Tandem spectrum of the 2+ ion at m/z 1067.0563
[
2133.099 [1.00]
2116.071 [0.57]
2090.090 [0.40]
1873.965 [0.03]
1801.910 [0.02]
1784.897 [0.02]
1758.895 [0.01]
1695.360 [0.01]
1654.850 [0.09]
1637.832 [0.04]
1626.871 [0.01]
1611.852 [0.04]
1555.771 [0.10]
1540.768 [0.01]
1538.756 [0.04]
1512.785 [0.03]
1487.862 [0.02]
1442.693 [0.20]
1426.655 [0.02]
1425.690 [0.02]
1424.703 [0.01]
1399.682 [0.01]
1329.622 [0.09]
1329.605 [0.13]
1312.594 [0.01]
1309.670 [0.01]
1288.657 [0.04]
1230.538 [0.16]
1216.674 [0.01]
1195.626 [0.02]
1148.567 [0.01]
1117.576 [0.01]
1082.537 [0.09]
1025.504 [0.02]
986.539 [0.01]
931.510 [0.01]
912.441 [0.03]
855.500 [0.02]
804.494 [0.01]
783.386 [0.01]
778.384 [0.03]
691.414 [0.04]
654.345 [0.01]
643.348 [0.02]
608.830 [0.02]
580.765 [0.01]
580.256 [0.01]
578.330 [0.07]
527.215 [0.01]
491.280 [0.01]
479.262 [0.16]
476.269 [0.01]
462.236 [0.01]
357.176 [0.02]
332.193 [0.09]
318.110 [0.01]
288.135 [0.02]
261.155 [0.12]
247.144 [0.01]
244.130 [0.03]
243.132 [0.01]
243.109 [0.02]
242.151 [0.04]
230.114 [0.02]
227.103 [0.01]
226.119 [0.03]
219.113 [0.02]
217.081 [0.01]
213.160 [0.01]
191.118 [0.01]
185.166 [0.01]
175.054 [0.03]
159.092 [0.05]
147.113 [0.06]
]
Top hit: (+43.01)-MLNEDELRDAVLLVFANK
Probability correct: 0.85
Calculated mass: 2132.0936 Da | Error: +2.1 ppm | Explained intensity: 57% | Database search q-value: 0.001 | Source protein: ADP-ribosylation factor (NEMVEDRAFT_v1g242285, A7S214) | Position in protein: 110-127 | Measured neutral mass: 2132.098 Da
Fragment ions: 147.113 (y1 +K), 261.155 (y2 +N), 332.193 (y3 +A), 479.262 (y4 +F), 578.330 (y5 +V), 691.414 (y6 +L), 804.494 (y7 +L), 1487.862 (y13), 175.054 (b1 +(+43.01)-M), 288.135 (b2 +L), 580.256 (b9++), 1230.538 (b10 +A), 1329.605 (b11 +V), 1442.693 (b12 +L), 1555.771 (b13 +L), 778.384 (b13++), 1654.850 (b14 +V), 1801.910 (b15 +F), 244.130 (y2-NH3), 462.236 (y4-NH3), 1312.594 (b11-NH3), 1424.703 (b12-H2O), 1538.756 (b13-NH3), 1637.832 (b14-NH3), 1784.897 (b15-NH3), 2133.099 (p), 357.176 (int LNE)

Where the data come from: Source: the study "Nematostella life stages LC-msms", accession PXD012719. Origin (species): Nematostella vectensis. Protease used: trypsin. Data were collected on Q Exactive. Fragment peaks have been charge-reduced to 1+ wherever their charge could be determined.